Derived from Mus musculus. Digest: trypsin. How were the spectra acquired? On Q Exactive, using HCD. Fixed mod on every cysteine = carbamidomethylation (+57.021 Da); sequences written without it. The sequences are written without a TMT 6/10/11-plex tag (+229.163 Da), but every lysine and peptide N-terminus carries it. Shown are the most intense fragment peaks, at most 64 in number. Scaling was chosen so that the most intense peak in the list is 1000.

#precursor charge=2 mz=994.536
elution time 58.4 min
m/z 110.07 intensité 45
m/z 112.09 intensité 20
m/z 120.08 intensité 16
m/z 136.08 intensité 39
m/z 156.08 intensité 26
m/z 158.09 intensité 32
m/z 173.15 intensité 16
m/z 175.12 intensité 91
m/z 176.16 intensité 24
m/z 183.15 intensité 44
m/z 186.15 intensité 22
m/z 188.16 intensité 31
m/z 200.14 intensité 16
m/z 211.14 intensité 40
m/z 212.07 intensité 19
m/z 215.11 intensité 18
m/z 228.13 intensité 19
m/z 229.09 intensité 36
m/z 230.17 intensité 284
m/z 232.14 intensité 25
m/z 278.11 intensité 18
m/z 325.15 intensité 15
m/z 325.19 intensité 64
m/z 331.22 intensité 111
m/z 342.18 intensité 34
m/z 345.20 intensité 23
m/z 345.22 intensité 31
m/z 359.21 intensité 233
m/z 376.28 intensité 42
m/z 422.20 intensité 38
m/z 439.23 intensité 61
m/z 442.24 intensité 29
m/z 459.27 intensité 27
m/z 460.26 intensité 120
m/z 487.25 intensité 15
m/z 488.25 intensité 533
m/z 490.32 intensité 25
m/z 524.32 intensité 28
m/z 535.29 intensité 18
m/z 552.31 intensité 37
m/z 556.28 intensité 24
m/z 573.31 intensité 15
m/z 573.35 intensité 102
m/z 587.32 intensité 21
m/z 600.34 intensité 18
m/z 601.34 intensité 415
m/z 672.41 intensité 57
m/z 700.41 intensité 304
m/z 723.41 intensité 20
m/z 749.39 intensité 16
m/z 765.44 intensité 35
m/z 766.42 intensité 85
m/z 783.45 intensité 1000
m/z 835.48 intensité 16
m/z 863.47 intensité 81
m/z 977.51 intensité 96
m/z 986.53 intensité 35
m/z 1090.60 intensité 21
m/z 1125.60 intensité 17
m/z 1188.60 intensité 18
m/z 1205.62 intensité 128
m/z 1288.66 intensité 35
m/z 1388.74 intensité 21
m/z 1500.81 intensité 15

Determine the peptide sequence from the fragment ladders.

The precursor ion at m/z 994.536 carries charge 2+, so its neutral mass is 1987.057 Da.

y-ion series, C-terminus onward, starting at 19.018 (water plus a proton):
y1 175.12: +156.10 = R
y2 232.14: +57.02 = G
y3 345.22: +113.08 = L/I
y4 459.27: +114.05 = N
y5 573.31: +114.04 = N
y7 783.45: +210.14 = a gap consistent with L/I + P
y(n) 1125.60: +342.15 = a gap, left open
y(n) 1288.66: +163.06 = Y
y(n) 1500.81: +212.15 = a gap consistent with L/I + V
MH+ exceeds the last y ion by 487.25, corresponding to possibly E + E, after taking off the terminal +229.16

The b ions, taken from the N-terminus, build up from a proton (1.007):
b1 359.21: +358.20 = E with the terminal +229.16
b2 488.25: +129.04 = E
b3 601.34: +113.09 = L/I
b4 700.41: +99.07 = V
b5 863.47: +163.06 = Y
b6 977.51: +114.04 = N
b7 1090.60: +113.09 = L/I
b8 1205.62: +115.02 = D

Combined: EELVYNLD<210.14>NNLGR. These steps give only the mass of each gap. L = Leu or Ile.

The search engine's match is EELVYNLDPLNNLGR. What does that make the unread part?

PL accounts for the 210.14 gap (calc. 210.137).
Whole peptide: calculated 1987.058 Da, measured 1987.057.

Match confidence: 99%
Identified fragments: 112.09 immonium R-NH3; 136.08 immonium Y; 158.09 y1-NH3; 175.12 y1; 183.15 internal PL-CO; 200.14 internal NL-CO; 211.14 internal PL; 215.11 y2-NH3; 228.13 internal NL; 229.09 internal NN; 230.17 intact tag; 232.14 y2; 278.11 internal YN; 325.19 internal PLN; 331.22 a1; 342.18 internal LNN; 345.22 y3; 359.21 b1; 439.23 internal PLNN; 442.24 y4-NH3; 459.27 y4; 460.26 a2; 488.25 b2; 552.31 internal PLNNL; 556.28 y5-NH3; 573.31 y5; 573.35 a3; 601.34 b3; 672.41 a4; 700.41 b4; 766.42 y7-NH3; 783.45 y7; 835.48 a5; 863.47 b5; 977.51 b6; 1090.60 b7; 1125.60 y10; 1188.60 b8-NH3; 1205.62 b8; 1288.66 y11; 1500.81 y13